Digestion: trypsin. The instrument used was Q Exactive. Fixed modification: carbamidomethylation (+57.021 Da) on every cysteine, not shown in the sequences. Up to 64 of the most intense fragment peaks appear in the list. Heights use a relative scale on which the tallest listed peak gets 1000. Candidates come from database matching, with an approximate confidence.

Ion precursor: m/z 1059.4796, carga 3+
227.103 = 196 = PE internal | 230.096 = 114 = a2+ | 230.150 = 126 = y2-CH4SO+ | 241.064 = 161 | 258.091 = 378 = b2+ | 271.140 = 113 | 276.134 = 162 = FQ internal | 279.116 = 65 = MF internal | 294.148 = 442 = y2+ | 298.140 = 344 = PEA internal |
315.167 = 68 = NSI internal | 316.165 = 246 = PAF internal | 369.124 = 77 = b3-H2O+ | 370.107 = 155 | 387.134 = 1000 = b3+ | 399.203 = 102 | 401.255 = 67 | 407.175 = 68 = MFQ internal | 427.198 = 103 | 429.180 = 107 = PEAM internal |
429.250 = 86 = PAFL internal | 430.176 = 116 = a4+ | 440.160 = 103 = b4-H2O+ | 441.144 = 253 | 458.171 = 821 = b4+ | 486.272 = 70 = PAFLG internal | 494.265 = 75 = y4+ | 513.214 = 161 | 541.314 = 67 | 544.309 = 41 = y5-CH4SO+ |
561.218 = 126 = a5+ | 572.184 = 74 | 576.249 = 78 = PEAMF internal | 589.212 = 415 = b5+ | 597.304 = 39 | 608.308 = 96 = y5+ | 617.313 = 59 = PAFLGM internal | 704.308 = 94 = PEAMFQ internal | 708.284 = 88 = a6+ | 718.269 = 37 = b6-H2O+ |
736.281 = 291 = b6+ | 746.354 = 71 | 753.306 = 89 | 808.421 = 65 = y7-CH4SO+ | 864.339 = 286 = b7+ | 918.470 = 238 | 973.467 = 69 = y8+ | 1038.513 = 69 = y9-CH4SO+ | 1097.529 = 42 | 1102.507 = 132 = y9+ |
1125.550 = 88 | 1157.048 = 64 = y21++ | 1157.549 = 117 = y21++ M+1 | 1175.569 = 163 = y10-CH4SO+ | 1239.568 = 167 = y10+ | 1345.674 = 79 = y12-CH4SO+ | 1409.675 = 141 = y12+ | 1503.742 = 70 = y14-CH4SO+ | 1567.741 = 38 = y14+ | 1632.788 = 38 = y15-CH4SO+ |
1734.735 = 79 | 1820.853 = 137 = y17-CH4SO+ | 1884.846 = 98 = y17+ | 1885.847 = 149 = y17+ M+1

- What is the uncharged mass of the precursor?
  Neutral mass = 3 × (m/z − 1.00728) = 3175.417 Da.

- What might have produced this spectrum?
  CPEAMFQPAFLGMESAGIHETTYNSIM(ox)K, probability 99%

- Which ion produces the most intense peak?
  m/z 387.134 = b3+; the first 3 residues (CPE), charge 1+.

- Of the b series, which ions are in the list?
  b2, b3, b4, b5, b6 and b7.

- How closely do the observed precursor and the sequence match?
  Error in ppm: +1.5 (calculated m/z 1059.4780).